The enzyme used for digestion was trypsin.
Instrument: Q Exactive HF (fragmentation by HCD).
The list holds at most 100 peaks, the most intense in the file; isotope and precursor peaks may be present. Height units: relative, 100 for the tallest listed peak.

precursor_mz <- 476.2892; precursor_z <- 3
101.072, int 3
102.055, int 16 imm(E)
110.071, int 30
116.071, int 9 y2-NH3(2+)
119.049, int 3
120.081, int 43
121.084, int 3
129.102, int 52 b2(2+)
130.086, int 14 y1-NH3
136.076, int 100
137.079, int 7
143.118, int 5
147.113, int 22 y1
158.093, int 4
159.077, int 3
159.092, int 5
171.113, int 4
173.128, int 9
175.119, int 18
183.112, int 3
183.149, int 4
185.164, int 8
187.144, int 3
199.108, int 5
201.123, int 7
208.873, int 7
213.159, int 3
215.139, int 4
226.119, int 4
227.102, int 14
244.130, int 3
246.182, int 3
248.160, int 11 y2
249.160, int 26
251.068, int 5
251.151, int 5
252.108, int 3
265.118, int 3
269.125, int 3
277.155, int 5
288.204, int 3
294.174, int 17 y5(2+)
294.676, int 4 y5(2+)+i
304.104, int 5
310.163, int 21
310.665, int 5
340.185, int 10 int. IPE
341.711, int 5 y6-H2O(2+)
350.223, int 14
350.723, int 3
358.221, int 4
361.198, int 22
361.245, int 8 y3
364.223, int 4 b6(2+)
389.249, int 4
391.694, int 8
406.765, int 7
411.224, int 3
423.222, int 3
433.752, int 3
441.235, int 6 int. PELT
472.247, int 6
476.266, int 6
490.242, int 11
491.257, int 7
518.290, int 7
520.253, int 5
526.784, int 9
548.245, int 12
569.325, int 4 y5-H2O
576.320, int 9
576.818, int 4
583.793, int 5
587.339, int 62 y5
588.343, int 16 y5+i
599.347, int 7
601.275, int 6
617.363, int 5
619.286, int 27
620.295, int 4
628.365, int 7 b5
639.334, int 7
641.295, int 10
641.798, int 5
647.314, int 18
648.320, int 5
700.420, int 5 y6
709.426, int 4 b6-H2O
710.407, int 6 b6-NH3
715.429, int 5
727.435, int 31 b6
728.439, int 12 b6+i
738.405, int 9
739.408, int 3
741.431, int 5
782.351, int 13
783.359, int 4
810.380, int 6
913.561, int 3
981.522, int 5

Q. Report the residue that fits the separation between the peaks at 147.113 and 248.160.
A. They sit 101.047 apart, and that matches threonine (T) (residue mass 101.048).

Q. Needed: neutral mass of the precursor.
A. The neutral mass is 1425.846 Da, from (m/z − 1.00728) × 3.

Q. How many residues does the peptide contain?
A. 12 residues.

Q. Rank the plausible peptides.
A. KKLEEVIPELTK - 0.99
Apparently also in the isolation window: FDREVYEEWR (3+, m/z 476.89): y1 175.119, y2 361.198, y3 490.242, b4 548.245, y4 619.286, b5 647.314, y5 782.351, b6 810.380